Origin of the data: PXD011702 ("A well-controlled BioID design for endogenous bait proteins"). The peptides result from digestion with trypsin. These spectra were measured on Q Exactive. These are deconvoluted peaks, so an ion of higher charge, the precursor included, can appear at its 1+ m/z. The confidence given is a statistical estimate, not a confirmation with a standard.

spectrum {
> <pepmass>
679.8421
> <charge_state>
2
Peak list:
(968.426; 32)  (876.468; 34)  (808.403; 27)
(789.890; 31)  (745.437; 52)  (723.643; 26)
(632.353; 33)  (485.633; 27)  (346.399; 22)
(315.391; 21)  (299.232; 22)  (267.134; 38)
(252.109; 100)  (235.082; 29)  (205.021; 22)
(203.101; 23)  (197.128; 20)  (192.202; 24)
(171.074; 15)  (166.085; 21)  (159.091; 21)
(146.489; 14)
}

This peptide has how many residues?
It contains 12 residues.

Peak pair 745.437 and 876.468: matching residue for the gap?
Gap of 131.031 observed, consistent with residue mass 131.040 for methionine (M).

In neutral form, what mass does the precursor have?
Applying (m/z − 1.00728) × 2 yields 1357.670 Da.

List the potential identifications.
NHPGLLLMDTTF, 99%

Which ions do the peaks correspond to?
166.09: y(1)+ | 203.10: int(TT) | 235.08: b(2)-NH3+ | 252.11: b(2)+ | 267.13: y(2)+ | 632.35: b(6)+ | 745.44: b(7)+ | 876.47: b(8)+